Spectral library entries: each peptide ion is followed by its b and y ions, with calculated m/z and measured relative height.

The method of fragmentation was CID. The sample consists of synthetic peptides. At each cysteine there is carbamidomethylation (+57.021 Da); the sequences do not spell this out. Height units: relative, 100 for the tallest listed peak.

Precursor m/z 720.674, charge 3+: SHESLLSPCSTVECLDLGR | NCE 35
225.098: 1 "b2";
230.629: 1 "y4++";
232.140: 5 "y2";
287.171: 1 "y5++";
334.174: 1 "b6++";
345.224: 12 "y3";
367.187: 3 "y6++";
377.690: 2 "b7++";
426.217: 2 "b8++";
431.708: 7 "y7++";
441.173: 3 "b4";
460.251: 23 "y4";
481.242: 7 "y8++";
506.232: 6 "b9++";
549.748: 5 "b10++";
554.257: 4 "b5";
573.336: 11 "y5";
575.282: 9 "y10++";
600.272: 20 "b11++";
649.806: 38 "b12++";
655.297: 5 "y11++";
667.341: 68 "b6";
703.824: 59 "y12++";
714.327: 5 "b13++";
733.366: 24 "y6";
747.340: 23 "y13++";
754.373: 29 "b7";
794.343: 13 "b14++";
803.882: 7 "y14++";
850.885: 20 "b15++";
851.426: 20 "b8";
860.424: 3 "y15++";
862.409: 100 "y7";
903.940: 1 "y16++";
908.398: 24 "b16++";
961.477: 13 "y8";
964.940: 18 "b17++";
968.461: 3 "y17++";
993.451: 10 "b18++";
1011.456: 3 "b9";
1062.525: 5 "y9";
1098.488: 3 "b10";
1149.557: 5 "y10";
1199.536: 3 "b11";
1298.604: 5 "b12";
1309.588: 1 "y11";
1406.640: 1 "y12";
1427.647: 1 "b13"

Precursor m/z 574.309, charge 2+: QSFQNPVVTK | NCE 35
216.098: 2 "b2";
248.160: 11 "y2";
272.179: 1 "y5++";
329.200: 1 "y6++";
347.229: 8 "y3";
363.166: 3 "b3";
393.229: 2 "y7++";
446.297: 2 "y4";
466.764: 4 "y8++";
491.225: 1 "b4";
510.280: 1 "y9++";
543.350: 35 "y5";
605.268: 3 "b5";
657.393: 20 "y6";
702.321: 100 "b6";
785.452: 8 "y7";
801.389: 3 "b7";
900.457: 2 "b8";
932.520: 7 "y8";
1001.505: 1 "b9";
1019.552: 1 "y9"

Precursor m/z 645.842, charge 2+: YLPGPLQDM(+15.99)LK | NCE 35
260.197: 1 "y2";
277.155: 2 "b2";
325.663: 1 "y5++";
374.207: 1 "b3";
382.205: 1 "y6++";
407.232: 1 "y3";
430.731: 1 "y7++";
431.229: 1 "b4";
459.242: 1 "y8++";
507.768: 100 "y9++";
522.259: 1 "y4";
528.282: 1 "b5";
564.310: 1 "y10++";
650.318: 1 "y5";
763.402: 1 "y6";
769.424: 1 "b7";
860.455: 1 "y7";
884.451: 1 "b8";
917.476: 1 "y8";
1014.529: 8 "y9";
1031.487: 1 "b9";
1127.613: 1 "y10";
1144.571: 1 "b10"

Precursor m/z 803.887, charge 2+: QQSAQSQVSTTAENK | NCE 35
257.124: 3 "b2";
261.156: 8 "y2";
344.156: 2 "b3";
390.198: 8 "y3";
415.194: 4 "b4";
425.219: 1 "y8++";
461.235: 17 "y4";
489.249: 1 "y9++";
543.252: 4 "b5";
562.283: 22 "y5";
596.794: 5 "y11++";
630.284: 2 "b6";
632.312: 3 "y12++";
663.331: 23 "y6";
675.828: 4 "y13++";
739.858: 2 "y14++";
750.363: 100 "y7";
758.343: 4 "b7";
849.431: 40 "y8";
857.411: 8 "b8";
944.443: 2 "b9";
977.490: 20 "y9";
1045.491: 2 "b10";
1064.522: 65 "y10";
1146.539: 3 "b11";
1192.580: 22 "y11";
1217.576: 3 "b12";
1263.618: 8 "y12";
1346.618: 3 "b13";
1350.650: 25 "y13";
1460.661: 2 "b14";
1478.708: 1 "y14"

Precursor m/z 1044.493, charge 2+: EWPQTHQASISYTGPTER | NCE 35
304.162: 1 "y2";
316.129: 1 "b2";
405.209: 1 "y3";
413.182: 1 "b3";
502.262: 3 "y4";
512.259: 1 "y9++";
533.241: 1 "b9++";
541.241: 1 "b4";
559.283: 7 "y5";
589.783: 1 "b10++";
591.293: 1 "y11++";
633.299: 1 "b11++";
642.288: 1 "b5";
655.323: 1 "y12++";
660.331: 8 "y6";
723.852: 2 "y13++";
765.355: 3 "b13++";
774.376: 2 "y14++";
779.347: 3 "b6";
823.394: 6 "y7";
838.405: 1 "y15++";
842.392: 1 "b15++";
886.932: 100 "y16++";
907.406: 5 "b7";
910.427: 21 "y8";
978.443: 4 "b8";
979.971: 27 "y17++";
1023.511: 5 "y9";
1065.475: 1 "b9";
1110.543: 13 "y10";
1178.559: 4 "b10";
1181.580: 17 "y11";
1265.591: 1 "b11";
1309.638: 11 "y12";
1428.654: 1 "b12";
1446.697: 9 "y13";
1529.702: 1 "b13";
1547.745: 5 "y14";
1586.723: 1 "b14";
1675.803: 1 "y15";
1683.776: 1 "b15";
1772.856: 1 "y16"

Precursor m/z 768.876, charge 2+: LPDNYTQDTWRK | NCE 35
303.214: 2 "y2";
326.171: 4 "b3";
417.217: 1 "y6++";
440.214: 3 "b4";
467.741: 2 "y7++";
489.293: 5 "y3";
549.272: 2 "y8++";
590.341: 42 "y4";
603.277: 7 "b5";
606.294: 61 "y9++";
663.807: 54 "y10++";
695.823: 26 "b11++";
705.368: 34 "y5";
712.334: 100 "y11++";
832.384: 4 "b7";
833.426: 14 "y6";
934.474: 33 "y7";
947.411: 28 "b8";
1048.458: 1 "b9";
1097.537: 12 "y8";
1211.580: 10 "y9";
1234.537: 1 "b10";
1326.607: 10 "y10";
1390.639: 3 "b11";
1423.660: 1 "y11"

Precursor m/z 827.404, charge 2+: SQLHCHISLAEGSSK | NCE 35
234.145: 1 "y2";
321.177: 4 "y3";
329.182: 6 "b3";
346.185: 1 "y7++";
378.198: 26 "y4";
389.701: 1 "y8++";
438.711: 11 "b7++";
446.243: 1 "y9++";
466.241: 26 "b4";
482.227: 3 "b8++";
507.241: 22 "y5";
514.772: 2 "y10++";
538.769: 5 "b9++";
574.287: 7 "b10++";
578.278: 29 "y6";
594.788: 11 "y11++";
626.271: 29 "b5";
638.809: 12 "b11++";
663.317: 84 "y12++";
667.320: 17 "b12++";
691.362: 20 "y7";
710.836: 20 "b13++";
719.859: 87 "y13++";
754.352: 21 "b14++";
763.330: 81 "b6";
778.394: 100 "y8";
876.414: 67 "b7";
891.478: 38 "y9";
963.447: 17 "b8";
1028.537: 72 "y10";
1076.531: 23 "b9";
1147.568: 40 "b10";
1188.568: 86 "y11";
1276.610: 56 "b11";
1325.627: 29 "y12";
1333.632: 9 "b12";
1420.664: 8 "b13";
1438.711: 6 "y13";
1507.696: 2 "b14"